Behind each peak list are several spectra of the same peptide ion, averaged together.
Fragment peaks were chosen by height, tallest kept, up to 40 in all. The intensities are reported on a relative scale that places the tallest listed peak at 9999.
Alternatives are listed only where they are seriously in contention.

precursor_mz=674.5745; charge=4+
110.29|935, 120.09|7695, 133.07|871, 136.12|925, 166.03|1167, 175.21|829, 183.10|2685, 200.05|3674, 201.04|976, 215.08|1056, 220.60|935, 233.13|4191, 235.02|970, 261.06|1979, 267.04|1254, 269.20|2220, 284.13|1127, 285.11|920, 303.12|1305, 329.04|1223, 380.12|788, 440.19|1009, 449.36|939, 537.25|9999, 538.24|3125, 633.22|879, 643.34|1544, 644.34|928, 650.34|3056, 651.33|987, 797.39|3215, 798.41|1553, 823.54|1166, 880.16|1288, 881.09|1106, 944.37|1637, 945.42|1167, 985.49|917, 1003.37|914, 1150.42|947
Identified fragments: immonium F at 120.09, y1 at 175.21, b2-H2O at 183.10, y4²⁺ at 220.60, y5²⁺ at 269.20, y3 at 303.12, y4 at 440.19, y12³⁺ at 449.36, y5 at 537.25, y5 M+1 at 538.24, y6-NH3 at 633.22, y6 at 650.34, y6 M+1 at 651.33, y7 at 797.39, y7 M+1 at 798.41, y8 at 944.37, y8 M+1 at 945.42, b8-H2O at 1003.37, b9 at 1150.42
ID: AQ[Deamidated]ELFFFHELSPGSC[Carbamidomethyl]FFLPHGAR
Certainty: 90%
Next best: none close
PTMs: deamidation on Q2 and carbamidomethylation on C15; Elemental formula: C127H175N31O33S; Stretches of unproven order: A1-E9, L10-S11, P12-C15, G21-A22

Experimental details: The sample under study is from Zea mays. The fragments were produced by HCD. The fragment scans are low resolution (about ±0.5 m/z).